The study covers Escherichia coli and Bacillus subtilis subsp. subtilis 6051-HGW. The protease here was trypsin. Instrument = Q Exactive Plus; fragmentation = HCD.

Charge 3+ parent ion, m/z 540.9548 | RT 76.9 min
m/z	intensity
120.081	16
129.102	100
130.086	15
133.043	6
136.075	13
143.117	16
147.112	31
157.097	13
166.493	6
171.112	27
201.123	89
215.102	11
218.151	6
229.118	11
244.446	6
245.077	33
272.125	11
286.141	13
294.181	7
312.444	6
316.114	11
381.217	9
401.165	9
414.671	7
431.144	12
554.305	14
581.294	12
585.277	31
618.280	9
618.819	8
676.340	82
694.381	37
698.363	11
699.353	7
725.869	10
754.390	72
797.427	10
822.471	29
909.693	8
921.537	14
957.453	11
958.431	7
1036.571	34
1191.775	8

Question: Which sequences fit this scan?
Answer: LGVDEADVKLEASFK (99%)

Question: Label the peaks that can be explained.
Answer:
  147.112 y1
  294.181 y2
  381.217 y3
  581.294 y5
  694.381 y6
  822.471 y7
  921.537 y8
  1036.571 y9
  554.305 y10++
  618.819 y11++
  676.340 y12++
  725.869 y13++
  754.390 y14++
  171.112 b2
  585.277 b6
  129.102 y1-H2O
  130.086 y1-NH3
  143.117 a2
  157.097 int(GV)
  215.102 int(VD)
  245.077 int(DE)
  272.125 int(GVD)
  286.141 int(ADV)
  316.114 int(DEA)
  401.165 int(GVDE)
  120.081 F immonium

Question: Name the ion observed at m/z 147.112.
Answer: Ion: y1. m/z: 147.112. Corresponds to the last residue (K), charge 1+.

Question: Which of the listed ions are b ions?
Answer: b2 and b6.